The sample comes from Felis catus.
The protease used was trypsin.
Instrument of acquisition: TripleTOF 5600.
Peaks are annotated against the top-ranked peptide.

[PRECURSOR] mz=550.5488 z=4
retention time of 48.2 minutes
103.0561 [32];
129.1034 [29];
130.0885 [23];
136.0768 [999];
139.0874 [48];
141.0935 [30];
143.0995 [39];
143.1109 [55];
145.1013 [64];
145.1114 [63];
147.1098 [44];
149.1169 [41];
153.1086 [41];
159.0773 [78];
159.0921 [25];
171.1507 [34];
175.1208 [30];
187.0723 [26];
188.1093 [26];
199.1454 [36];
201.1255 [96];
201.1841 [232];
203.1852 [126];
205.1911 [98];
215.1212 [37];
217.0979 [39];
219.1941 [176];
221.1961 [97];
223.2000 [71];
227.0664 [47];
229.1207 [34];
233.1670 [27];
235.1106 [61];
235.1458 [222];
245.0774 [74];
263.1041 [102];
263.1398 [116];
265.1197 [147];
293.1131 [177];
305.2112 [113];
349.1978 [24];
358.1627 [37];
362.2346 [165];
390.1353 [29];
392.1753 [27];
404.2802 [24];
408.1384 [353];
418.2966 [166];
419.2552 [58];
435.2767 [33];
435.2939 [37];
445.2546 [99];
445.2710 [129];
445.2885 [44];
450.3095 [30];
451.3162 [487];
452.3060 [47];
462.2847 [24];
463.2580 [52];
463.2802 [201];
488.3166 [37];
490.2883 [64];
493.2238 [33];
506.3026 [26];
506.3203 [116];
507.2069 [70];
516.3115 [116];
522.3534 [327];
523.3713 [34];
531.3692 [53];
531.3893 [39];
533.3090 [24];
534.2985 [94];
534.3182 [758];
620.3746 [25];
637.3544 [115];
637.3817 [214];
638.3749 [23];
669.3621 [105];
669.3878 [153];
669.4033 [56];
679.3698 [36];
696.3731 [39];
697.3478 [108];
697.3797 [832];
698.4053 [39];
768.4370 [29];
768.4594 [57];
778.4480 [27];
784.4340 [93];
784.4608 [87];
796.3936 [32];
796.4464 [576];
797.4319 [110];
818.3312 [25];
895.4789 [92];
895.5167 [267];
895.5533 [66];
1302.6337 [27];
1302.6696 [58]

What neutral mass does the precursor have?
From (m/z − 1.00728) × 4 we get 2198.166 Da.

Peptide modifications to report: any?
Yes, record an iTRAQ 8-plex tag on the N-terminus and an iTRAQ 8-plex tag on K14.

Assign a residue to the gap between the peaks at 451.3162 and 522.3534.
The gap comes to 71.0372. The residue that fits is alanine (A), residue mass 71.0371.

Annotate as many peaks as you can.
y1 +K[iTRAQ8plex] = 451.3162, y2 +A = 522.3534, y3 +D = 637.3817, b1 +[iTRAQ8plex]-G = 362.2346, b2 +T = 463.2802, b3 +A = 534.3182, b4 +Y = 697.3797, b5 +V = 796.4464, b6 +V = 895.5167, b2-H2O = 445.2710, b3-H2O = 516.3115, b4-H2O = 679.3698, a3 = 506.3203, a4 = 669.3878, int. DA-CO = 159.0773, int. VV-CO = 171.1507, int. DA = 187.0723, int. VV = 199.1454, int. ED-H2O = 227.0664, int. YV-CO = 235.1458, int. ED = 245.0774, int. FD = 263.1041, int. YV = 263.1398, int. YE-CO = 265.1197, int. YE = 293.1131, int. EDI = 358.1627, int. YED = 408.1384, int. VYED = 507.2069, immonium Y = 136.0768, whole tag = 305.2112

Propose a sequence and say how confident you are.
[iTRAQ8plex]-GTAYVVYEDIFDAK[iTRAQ8plex]
Match confidence: high

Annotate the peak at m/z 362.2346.
Ion b1 is the peak at m/z 362.2346: the first residue (G), charge 1+.